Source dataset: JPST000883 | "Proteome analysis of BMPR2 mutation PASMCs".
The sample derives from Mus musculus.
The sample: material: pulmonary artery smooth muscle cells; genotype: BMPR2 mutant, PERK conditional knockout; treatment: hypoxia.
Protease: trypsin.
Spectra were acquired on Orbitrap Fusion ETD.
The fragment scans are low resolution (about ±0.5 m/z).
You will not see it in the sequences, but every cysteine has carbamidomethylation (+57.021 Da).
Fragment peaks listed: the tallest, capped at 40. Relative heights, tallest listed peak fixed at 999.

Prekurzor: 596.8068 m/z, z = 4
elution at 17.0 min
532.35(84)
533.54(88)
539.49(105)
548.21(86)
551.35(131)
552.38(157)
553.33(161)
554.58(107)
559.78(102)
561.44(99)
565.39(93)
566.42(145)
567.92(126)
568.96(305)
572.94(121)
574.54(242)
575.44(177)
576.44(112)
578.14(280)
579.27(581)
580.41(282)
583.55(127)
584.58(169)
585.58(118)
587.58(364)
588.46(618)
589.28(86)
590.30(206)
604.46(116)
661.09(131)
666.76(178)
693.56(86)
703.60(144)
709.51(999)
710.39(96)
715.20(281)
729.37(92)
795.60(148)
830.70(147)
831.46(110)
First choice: LKQQQVSDHISQPYGSEQRR (strong, 90%)
Mods: none; Molecular formula: C100H162N34O34; Calculated mass: 2383.1993 Da; Precursor mass error: -0.5 ppm; Intensity explained: 12%; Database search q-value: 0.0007; Source protein: Interleukin-6 receptor subunit beta (Il6st, Q00560); Protein positions: 846-865; Taxon: Mus musculus; Neutral mass: 2383.198 Da; Order not shown by the fragments: L1-D8, S11-S16, E17-R20
Matched peaks:
532.35(84) unassigned
533.54(88) unassigned
539.49(105) unassigned
548.21(86) unassigned
551.35(131) unassigned
552.38(157) unassigned
553.33(161) unassigned
554.58(107) unassigned
559.78(102) unassigned
561.44(99) unassigned
565.39(93) unassigned
566.42(145) unassigned
567.92(126) unassigned
568.96(305) unassigned
572.94(121) unassigned
574.54(242) unassigned
575.44(177) unassigned
576.44(112) unassigned
578.14(280) unassigned
579.27(581) unassigned
580.41(282) unassigned
583.55(127) unassigned
584.58(169) unassigned
585.58(118) unassigned
587.58(364) unassigned
588.46(618) y4
589.28(86) unassigned
590.30(206) unassigned
604.46(116) y10++
661.09(131) y11++
666.76(178) unassigned
693.56(86) unassigned
703.60(144) unassigned
709.51(999) unassigned
710.39(96) unassigned
715.20(281) unassigned
729.37(92) y12++
795.60(148) unassigned
830.70(147) unassigned
831.46(110) unassigned